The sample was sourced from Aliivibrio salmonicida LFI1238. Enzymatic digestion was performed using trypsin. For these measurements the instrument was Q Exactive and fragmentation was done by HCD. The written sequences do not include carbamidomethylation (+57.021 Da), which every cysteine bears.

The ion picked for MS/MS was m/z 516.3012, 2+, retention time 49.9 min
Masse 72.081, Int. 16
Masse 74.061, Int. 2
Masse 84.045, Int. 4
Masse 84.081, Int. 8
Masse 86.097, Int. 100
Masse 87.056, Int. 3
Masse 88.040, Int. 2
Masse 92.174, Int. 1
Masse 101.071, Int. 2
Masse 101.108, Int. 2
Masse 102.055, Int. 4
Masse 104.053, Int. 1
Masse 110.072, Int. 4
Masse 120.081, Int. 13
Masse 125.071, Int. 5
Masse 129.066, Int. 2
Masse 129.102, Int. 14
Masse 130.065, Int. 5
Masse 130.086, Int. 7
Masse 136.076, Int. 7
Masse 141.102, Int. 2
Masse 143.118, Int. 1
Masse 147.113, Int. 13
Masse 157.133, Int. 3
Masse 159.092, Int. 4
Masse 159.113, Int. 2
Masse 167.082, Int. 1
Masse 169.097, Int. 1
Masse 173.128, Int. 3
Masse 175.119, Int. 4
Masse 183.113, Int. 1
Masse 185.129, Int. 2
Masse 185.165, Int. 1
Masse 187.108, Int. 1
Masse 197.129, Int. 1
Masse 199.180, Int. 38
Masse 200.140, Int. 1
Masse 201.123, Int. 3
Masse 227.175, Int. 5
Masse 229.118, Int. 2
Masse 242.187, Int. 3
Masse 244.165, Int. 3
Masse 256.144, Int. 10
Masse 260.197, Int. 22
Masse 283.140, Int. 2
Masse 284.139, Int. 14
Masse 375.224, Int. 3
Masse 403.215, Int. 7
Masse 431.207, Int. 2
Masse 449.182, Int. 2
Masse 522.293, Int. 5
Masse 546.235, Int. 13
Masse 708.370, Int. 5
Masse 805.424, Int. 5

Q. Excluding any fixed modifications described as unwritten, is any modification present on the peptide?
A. None.

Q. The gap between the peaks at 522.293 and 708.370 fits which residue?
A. That is a gap of 186.077, so it matches tryptophan (W) (residue mass 186.079).

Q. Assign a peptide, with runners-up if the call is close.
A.
1) LIPWFDLK (confidence 99%)

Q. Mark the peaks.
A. 86.10 is imm. L/I, 199.18 is a(2), 260.20 is y(2), 129.10 is y(1)-H2O, 284.14 is int(PW), 546.24 is int(PWFD), 120.08 is imm. F, 147.11 is y(1), 256.14 is int(PW-CO), 84.08 is imm. K-NH3, 403.22 is y(6)++, 130.09 is y(1)-NH3, 805.42 is y(6), 522.29 is y(4), 708.37 is y(5), 227.18 is b(2), 159.09 is imm. W, 201.12 is int(DL-CO), 375.22 is y(3), 242.19 is y(2)-H2O, 449.18 is int(WFD), 229.12 is int(DL), 101.11 is imm. K, 431.21 is int(PWF), 88.04 is imm. D

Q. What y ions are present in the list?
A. y1, y2, y3, y4, y5 and y6.

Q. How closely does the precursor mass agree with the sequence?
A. Computed m/z 516.2999, giving +2.6 ppm error.

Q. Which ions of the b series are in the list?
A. b2.